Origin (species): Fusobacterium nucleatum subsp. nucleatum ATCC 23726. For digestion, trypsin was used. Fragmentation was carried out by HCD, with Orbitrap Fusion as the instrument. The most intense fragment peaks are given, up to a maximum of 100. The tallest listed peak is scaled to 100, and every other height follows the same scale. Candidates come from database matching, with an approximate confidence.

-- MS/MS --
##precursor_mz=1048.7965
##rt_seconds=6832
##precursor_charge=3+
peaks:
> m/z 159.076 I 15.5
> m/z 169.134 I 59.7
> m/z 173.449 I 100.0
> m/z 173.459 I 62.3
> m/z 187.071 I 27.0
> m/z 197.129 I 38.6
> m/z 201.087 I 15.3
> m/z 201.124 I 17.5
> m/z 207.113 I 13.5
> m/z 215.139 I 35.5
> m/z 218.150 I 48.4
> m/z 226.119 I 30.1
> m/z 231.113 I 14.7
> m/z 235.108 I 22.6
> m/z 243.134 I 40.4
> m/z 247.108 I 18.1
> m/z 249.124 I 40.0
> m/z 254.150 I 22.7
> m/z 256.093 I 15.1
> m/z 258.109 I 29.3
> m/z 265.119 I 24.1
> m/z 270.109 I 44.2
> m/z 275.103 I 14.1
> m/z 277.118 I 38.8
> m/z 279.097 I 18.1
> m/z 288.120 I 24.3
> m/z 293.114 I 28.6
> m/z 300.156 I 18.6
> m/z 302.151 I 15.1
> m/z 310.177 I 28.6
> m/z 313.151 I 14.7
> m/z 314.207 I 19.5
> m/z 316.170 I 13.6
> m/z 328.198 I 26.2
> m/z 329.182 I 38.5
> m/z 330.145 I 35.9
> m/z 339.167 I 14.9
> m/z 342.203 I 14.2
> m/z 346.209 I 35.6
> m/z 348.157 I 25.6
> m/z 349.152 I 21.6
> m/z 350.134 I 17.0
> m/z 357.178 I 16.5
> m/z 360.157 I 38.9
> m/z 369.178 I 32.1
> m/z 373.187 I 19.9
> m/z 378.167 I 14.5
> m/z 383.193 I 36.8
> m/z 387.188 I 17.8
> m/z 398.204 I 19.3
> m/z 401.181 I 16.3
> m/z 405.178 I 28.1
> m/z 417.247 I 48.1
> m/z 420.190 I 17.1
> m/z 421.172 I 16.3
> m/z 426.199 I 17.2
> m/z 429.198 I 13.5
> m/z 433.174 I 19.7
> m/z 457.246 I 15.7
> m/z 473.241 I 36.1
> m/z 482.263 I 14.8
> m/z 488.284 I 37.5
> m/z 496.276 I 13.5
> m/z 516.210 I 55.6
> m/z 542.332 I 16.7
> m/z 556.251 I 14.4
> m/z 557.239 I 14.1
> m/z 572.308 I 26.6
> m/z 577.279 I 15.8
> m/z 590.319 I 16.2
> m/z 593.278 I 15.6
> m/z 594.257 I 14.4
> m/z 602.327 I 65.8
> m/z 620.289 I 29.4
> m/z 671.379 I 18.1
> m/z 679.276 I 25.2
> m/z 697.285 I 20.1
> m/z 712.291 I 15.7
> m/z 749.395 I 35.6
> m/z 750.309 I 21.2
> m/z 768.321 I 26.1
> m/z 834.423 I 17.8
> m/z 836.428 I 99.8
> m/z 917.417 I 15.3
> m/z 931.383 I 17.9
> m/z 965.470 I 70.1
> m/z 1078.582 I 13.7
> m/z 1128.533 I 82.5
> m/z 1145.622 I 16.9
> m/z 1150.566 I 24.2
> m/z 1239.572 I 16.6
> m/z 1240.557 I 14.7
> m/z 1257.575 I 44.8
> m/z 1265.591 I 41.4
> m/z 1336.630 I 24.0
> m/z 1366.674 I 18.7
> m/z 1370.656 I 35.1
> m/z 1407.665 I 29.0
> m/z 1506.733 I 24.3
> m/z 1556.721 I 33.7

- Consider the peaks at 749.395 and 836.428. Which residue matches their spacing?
  That is a gap of 87.033, so it matches serine (S) (residue mass 87.032).

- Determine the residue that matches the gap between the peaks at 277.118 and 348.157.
  Taking the difference yields 71.039, in agreement with alanine (A), residue mass 71.037.

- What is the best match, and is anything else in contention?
  1. EFAADYAYTMDGGPVGELEYESFNAAQAK (confidence 0.99)

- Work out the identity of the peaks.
  201.12 -> y2-NH3; 218.15 -> y2; 249.12 -> a2; 254.15 -> int. GPV; 258.11 -> int. AAD; 277.12 -> b2; 300.16 -> int. GEL; 328.20 -> y3-H2O; 329.18 -> y3-NH3; 330.15 -> b3-H2O; 346.21 -> y3; 348.16 -> b3; 349.15 -> int. SFN; 350.13 -> int. ADY; 383.19 -> int. PVGE; 401.18 -> b4-H2O; 405.18 -> int. FAAD; 417.25 -> y4; 420.19 -> int. SFNA; 421.17 -> int. AADY; 429.20 -> int. GELE; 488.28 -> y5; 496.28 -> int. PVGEL; 516.21 -> b5-H2O; 556.25 -> y10-NH3(2+); 602.33 -> y6; 620.29 -> y11-H2O(2+); 679.28 -> b6-H2O; 697.29 -> b6; 749.40 -> y7; 750.31 -> b7-H2O; 768.32 -> b7; 836.43 -> y8; 931.38 -> b8; 965.47 -> y9; 1128.53 -> y10; 1239.57 -> y11-H2O; 1240.56 -> y11-NH3; 1257.58 -> y11; 1370.66 -> y12; 1556.72 -> y14

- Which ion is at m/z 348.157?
  The peak at m/z 348.157 belongs to b3, i.e. the first 3 residues (EFA), charge 1+.

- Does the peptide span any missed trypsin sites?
  The peptide contains none.

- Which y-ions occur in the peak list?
  y2, y3, y4, y5, y6, y7, y8, y9, y10, y11, y12 and y14.